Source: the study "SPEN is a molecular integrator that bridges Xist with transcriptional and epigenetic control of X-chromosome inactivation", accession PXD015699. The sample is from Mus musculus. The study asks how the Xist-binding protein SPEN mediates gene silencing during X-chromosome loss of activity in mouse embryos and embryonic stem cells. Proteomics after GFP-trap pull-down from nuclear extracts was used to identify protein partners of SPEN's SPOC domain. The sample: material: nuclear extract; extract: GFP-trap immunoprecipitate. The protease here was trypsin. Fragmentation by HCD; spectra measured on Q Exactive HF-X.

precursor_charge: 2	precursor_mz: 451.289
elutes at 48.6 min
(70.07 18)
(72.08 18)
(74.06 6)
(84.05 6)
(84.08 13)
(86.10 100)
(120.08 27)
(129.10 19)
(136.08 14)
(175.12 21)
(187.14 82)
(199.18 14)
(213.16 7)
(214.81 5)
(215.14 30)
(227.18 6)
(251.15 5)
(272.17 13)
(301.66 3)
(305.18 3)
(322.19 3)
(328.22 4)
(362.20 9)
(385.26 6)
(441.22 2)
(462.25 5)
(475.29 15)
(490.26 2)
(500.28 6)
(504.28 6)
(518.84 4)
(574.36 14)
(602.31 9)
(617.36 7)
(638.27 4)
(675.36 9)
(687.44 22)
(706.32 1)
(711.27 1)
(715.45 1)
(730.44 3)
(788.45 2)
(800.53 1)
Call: TLLVLGSAK
Estimated probability: 99%
Modifications: none
Molecular formula: C41H76N10O12
Monoisotopic mass: 900.5644 Da
Bond coverage: 6 of 8
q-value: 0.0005
Protein: Little elongation complex subunit 2 (Ice2, Q3UZ18)
Location: 214-222
Order not shown by the fragments: S7-K9
Identified fragments: 72.08 is immonium V, 74.06 is a1, 84.08 is immonium K-NH3, 86.10 is immonium L/I, 129.10 is y1-H2O, 187.14 is a2, 199.18 is internal LL-CO, 213.16 is internal LV, 215.14 is b2, 227.18 is internal LL, 305.18 is y3, 328.22 is b3, 362.20 is y4, 475.29 is y5, 574.36 is y6, 687.44 is y7, 800.53 is y8